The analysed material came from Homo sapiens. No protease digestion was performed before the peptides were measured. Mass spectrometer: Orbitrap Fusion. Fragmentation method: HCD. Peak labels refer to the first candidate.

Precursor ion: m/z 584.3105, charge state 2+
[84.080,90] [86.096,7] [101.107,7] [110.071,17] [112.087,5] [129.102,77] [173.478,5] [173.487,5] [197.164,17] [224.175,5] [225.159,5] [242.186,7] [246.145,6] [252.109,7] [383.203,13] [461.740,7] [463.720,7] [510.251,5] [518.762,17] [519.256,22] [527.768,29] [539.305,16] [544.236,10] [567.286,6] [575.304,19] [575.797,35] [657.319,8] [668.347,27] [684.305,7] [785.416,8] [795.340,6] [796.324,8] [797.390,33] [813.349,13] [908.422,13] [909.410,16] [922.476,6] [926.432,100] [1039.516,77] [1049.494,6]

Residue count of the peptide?
Residues: 9.

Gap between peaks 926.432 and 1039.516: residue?
Difference 113.084, in line with leucine or isoleucine (L/I) (residue mass 113.084).

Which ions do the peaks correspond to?
246.15 y2+ +NL; 383.20 y3+ +H; 539.31 y4+ +R; 668.35 y5+ +E; 797.39 y6+ +E; 926.43 y7+ +E; 463.72 y7++; 1039.52 y8+ +L; 242.19 b2+ +KL; 785.42 b6+; 922.48 b7+ +H; 461.74 b7++; 518.76 b8++ +N; 908.42 y7-H2O+; 909.41 y7-NH3+; 224.18 b2-H2O+; 225.16 b2-NH3+; 510.25 b8-NH3++; 101.11 a1+; 575.30 p-H2O++; 575.80 p-NH3++; 252.11 internal HN; 544.24 internal EEER; 84.08 immonium K-NH3; 86.10 immonium L/I; 110.07 immonium H; 112.09 immonium R-NH3

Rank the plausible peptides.
KLEEERHNL - confident

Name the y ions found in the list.
y2, y3, y4, y5, y6, y7 and y8.